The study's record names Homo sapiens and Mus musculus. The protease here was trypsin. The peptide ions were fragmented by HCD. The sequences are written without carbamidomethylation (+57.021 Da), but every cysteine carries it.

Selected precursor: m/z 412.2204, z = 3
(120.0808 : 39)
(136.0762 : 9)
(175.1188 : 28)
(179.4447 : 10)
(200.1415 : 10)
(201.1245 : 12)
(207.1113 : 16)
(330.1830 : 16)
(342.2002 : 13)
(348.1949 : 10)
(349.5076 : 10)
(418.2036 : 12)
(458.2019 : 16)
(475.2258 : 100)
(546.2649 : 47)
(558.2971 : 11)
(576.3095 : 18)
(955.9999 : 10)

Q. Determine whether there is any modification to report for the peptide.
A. No, there is none to report.

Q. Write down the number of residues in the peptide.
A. The peptide is 11 residues long.

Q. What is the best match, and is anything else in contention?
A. {"FSLIDLAGNER": 0.99}

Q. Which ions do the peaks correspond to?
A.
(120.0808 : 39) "F immonium"
(136.0762 : 9) "?"
(175.1188 : 28) "y1"
(179.4447 : 10) "?"
(200.1415 : 10) "?"
(201.1245 : 12) "int. SL"
(207.1113 : 16) "a2"
(330.1830 : 16) "y6^2"
(342.2002 : 13) "?"
(348.1949 : 10) "b3"
(349.5076 : 10) "?"
(418.2036 : 12) "y3"
(458.2019 : 16) "y4-17"
(475.2258 : 100) "y4"
(546.2649 : 47) "y5"
(558.2971 : 11) "b5-18"
(576.3095 : 18) "b5"
(955.9999 : 10) "?"

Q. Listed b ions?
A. b3 and b5.

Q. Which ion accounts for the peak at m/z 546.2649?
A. m/z 546.2649 is assigned as y5, that is, the last 5 residues (AGNER), charge 1+.

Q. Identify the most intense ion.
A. m/z 475.2258 corresponds to y4, i.e. the last 4 residues (GNER), charge 1+.

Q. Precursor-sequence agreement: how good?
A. +3.3 ppm, based on a calculated m/z of 412.2191.